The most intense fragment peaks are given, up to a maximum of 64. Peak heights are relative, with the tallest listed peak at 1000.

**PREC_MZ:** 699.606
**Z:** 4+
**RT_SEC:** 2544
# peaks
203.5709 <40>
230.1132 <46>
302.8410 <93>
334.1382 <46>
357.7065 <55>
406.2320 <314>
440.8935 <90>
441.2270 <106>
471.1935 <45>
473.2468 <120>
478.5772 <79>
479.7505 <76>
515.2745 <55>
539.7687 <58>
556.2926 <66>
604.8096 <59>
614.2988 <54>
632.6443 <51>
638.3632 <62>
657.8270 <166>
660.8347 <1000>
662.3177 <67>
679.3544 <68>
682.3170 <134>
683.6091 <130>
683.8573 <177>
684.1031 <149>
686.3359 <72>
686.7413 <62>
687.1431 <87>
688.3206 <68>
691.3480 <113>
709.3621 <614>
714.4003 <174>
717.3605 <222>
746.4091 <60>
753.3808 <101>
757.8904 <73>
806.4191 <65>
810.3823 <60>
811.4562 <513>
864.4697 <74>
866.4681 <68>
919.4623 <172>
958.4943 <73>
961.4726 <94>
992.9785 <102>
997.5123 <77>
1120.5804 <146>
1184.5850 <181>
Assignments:
714.4003	y5+
357.7065	y5++
811.4562	y6+
406.2320	y6++
958.4943	y7+
479.7505	y7++
1184.5850	y9+
539.7687	b10++
660.8347	b12++
440.8935	b12+++
709.3621	b13++
473.2468	b13+++
757.8904	b14++
806.4191	b15++
919.4623	b17++
992.9785	b18++
662.3177	b18+++
683.6091	prec-CH4SO++++
471.1935	internal-PPEM(+15.99)
441.2270	b12+++ isotope
683.8573	prec-CH4SO++++ isotope
684.1031	prec-CH4SO++++ 2nd isotope
Match: VPDRGGRPNEIEPPPPEM(+15.99)PPWQKR
Estimated confidence: 90%
Calculated monoisotopic mass: 2794.3973 Da; Measured neutral mass: 2794.395 Da

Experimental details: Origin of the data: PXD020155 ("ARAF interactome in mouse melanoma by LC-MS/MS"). The sample derives from Mus musculus. Recorded for this sample: strain: NRAS-mutated mouse melanoma cells; material: cultured melanoma cells; medium: HAM F-12 with 10% fetal bovine serum; extract: anti-ARAF immunoprecipitation, on-bead tryptic digest. Protein digestion was performed with trypsin. Instrument: Q Exactive HF-X; fragmentation: HCD.